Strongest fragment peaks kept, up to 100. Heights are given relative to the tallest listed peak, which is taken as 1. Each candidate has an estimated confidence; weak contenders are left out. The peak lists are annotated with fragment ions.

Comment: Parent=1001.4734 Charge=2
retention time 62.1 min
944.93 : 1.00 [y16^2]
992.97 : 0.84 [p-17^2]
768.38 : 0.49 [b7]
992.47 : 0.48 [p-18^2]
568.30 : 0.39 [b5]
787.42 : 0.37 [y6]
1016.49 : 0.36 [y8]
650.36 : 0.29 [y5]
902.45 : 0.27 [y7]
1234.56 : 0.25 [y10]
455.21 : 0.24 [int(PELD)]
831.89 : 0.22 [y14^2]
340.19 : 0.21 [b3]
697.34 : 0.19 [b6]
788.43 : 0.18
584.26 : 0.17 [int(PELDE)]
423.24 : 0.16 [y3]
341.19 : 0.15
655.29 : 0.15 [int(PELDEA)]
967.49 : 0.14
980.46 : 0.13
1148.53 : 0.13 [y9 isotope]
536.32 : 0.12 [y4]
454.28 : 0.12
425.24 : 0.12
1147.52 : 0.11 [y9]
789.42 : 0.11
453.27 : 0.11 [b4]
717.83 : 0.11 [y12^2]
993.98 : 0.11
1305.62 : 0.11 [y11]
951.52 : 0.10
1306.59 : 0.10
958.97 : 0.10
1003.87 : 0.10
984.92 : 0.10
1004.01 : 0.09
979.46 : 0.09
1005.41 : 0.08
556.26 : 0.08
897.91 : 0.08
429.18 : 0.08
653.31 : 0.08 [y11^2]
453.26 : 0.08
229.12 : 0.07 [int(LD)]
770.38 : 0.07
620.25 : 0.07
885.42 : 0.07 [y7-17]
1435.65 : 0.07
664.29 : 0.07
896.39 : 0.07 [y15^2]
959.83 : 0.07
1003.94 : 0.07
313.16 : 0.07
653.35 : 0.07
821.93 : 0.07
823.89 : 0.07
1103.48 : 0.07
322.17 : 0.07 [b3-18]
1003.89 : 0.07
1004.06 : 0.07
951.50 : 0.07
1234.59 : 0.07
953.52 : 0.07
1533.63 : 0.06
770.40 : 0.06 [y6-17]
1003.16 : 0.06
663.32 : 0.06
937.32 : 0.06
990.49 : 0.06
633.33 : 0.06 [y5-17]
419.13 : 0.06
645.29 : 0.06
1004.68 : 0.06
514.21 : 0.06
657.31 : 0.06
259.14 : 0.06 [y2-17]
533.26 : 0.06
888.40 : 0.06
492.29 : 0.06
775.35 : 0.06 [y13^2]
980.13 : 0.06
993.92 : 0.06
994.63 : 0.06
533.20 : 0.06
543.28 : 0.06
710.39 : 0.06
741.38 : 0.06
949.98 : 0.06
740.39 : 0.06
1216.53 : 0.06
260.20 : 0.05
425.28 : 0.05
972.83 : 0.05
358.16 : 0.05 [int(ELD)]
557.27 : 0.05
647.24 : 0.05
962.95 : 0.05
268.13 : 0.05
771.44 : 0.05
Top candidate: LPELDEASMNDHNIFTR [confident]
Modified residues: none
Precursor mass error: +3.0 ppm

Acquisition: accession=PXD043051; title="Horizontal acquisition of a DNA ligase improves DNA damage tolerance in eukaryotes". The specimen is from Adineta vaga. Recorded for this sample: material: whole animal soluble protein extract. Digestion was done with trypsin. Which instrument? timsTOF Pro.